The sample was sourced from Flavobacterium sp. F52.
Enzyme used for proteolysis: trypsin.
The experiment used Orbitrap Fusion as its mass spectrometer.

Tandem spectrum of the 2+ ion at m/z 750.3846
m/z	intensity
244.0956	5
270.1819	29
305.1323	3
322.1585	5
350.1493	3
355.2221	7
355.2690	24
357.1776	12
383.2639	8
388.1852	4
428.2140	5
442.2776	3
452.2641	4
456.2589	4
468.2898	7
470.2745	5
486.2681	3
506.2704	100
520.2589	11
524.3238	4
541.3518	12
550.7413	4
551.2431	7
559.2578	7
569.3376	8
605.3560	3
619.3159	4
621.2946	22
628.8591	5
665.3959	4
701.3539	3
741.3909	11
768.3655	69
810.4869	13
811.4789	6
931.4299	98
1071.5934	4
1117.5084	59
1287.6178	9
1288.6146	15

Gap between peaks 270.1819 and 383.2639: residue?
It works out to 113.0820, which fits leucine or isoleucine (L/I) (residue mass 113.0841).

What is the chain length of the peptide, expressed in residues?
12 residues.

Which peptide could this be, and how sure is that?
VIGLWYFDPYAR
Match probability: 99%

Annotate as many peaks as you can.
y4 506.2704, y5 621.2946, y6 768.3655, y7 931.4299, y8 1117.5084, y8^2 559.2578, y10 1287.6178, b3 270.1819, b4 383.2639, b5 569.3376, y8-17^2 550.7413, a4 355.2690, a5 541.3518, WY internal 350.1493, IGLW internal 470.2745